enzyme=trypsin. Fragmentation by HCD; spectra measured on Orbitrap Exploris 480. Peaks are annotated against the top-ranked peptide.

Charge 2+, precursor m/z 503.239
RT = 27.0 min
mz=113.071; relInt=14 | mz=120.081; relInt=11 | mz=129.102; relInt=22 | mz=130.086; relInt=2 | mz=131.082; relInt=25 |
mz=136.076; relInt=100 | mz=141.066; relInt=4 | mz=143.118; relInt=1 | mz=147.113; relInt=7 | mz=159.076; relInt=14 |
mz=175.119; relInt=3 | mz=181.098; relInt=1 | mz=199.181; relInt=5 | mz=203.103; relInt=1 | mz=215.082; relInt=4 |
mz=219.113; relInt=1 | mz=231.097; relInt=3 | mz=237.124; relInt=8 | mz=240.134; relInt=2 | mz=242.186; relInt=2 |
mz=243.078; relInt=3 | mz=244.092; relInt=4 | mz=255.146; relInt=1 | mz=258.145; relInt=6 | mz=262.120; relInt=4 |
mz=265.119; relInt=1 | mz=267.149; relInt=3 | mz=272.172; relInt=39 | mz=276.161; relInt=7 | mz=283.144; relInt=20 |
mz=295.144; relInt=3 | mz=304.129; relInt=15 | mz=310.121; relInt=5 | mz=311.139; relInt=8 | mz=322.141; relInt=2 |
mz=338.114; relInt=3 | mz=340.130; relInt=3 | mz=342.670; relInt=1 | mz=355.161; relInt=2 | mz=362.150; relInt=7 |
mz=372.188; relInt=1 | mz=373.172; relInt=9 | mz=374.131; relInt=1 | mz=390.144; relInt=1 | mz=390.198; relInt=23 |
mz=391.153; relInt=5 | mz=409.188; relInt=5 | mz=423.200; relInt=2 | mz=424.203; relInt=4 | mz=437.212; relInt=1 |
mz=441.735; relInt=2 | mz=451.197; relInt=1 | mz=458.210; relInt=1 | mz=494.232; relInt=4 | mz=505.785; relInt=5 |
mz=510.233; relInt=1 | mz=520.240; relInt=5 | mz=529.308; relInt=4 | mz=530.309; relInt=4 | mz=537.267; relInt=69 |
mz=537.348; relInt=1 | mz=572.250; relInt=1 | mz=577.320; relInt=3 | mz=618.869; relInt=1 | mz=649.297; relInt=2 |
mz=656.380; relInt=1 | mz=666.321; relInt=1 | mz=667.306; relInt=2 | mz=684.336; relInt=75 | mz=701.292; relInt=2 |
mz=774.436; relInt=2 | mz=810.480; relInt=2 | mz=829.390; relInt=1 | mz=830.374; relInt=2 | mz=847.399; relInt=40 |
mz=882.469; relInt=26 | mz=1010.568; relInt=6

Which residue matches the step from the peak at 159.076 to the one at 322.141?
Difference 163.065, in line with tyrosine (Y) (residue mass 163.063).

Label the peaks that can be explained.
147.113 → y1
390.198 → y3
537.267 → y4
684.336 → y5
342.670 → y5^2+
847.399 → y6
424.203 → y6^2+
159.076 → b2
322.141 → b3
129.102 → y1-H2O
130.086 → y1-NH3
258.145 → y2-H2O
372.188 → y3-H2O
373.172 → y3-NH3
520.240 → y4-NH3
666.321 → y5-H2O
667.306 → y5-NH3
829.390 → y6-H2O
830.374 → y6-NH3
141.066 → b2-H2O
304.129 → b3-H2O
451.197 → b4-H2O
131.082 → a2
494.232 → precursor-H2O^2+
237.124 → internal TY-CO
244.092 → internal NE
262.120 → internal FN
265.119 → internal TY
267.149 → internal FF-CO
283.144 → internal YF-CO
295.144 → internal FF
311.139 → internal YF
409.188 → internal FFN
458.210 → internal YFF
572.250 → internal YFFN
120.081 → Imm-F
136.076 → Imm-Y

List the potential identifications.
GTYFFNEK
Confidence: 0.99

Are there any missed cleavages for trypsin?
No site was missed.

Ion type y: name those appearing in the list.
y1, y3, y4, y5 and y6.